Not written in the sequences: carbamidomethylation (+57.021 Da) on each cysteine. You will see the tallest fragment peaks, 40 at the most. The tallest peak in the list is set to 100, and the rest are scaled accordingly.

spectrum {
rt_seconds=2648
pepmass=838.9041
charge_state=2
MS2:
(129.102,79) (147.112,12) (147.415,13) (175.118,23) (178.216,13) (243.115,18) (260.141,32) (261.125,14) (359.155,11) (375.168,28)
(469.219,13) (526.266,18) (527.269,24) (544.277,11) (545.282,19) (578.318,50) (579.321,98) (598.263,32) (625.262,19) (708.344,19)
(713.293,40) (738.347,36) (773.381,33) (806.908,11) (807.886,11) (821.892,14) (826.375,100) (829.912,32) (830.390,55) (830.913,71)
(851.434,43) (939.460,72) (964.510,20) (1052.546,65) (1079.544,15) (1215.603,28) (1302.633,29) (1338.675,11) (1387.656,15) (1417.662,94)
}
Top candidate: MKDSYLILDEYMR [99%]
Molecular formula: C74H117N17O23S2 | Theoretical neutral mass: 1675.7950 Da | Error: -0.8 ppm | Neutral mass: 1675.794 Da
Peak identities: 175.118 y1 | 243.115 b2-NH3 | 260.141 b2 | 375.168 b3 | 469.219 y3 | 598.263 y4 | 625.262 b5 | 713.293 y5 | 738.347 b6 | 773.381 y12 2+ | 826.375 y6 | 830.390 p-NH3 2+ | 851.434 b7 | 939.460 y7 | 964.510 b8 | 1052.546 y8 | 1079.544 b9 | 1215.603 y9 | 1302.633 y10 | 1417.662 y11

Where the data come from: Sample conditions: run type: standard. Fragmented by HCD. Source: synthetic peptides.